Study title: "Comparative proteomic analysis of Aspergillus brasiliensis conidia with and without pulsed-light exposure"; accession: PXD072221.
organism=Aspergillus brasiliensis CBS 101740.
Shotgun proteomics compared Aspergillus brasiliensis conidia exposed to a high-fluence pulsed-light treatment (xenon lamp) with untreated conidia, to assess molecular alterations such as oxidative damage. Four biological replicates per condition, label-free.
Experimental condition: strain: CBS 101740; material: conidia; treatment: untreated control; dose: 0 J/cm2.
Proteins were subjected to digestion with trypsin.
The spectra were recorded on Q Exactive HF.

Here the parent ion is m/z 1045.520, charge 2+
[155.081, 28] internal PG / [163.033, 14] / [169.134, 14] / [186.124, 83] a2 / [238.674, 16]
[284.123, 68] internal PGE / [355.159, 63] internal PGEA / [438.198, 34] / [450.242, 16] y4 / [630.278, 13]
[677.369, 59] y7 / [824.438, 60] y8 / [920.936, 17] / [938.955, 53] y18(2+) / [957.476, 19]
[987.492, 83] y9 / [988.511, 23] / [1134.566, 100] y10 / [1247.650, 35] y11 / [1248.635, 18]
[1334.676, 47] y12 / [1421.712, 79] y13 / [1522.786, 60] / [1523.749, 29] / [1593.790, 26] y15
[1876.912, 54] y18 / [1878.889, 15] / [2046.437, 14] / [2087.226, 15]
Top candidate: NVPGEATSSLFYFGGLGAFR
Match confidence: very strong
Runners-up: none close
Mods: none
Monoisotopic mass: 2089.0269 Da
Explained intensity: 74%
Species: Aspergillus brasiliensis
Residues whose order the peaks leave open: N1-V2, P3-E5, A6-T7, G14-L16, G17-R20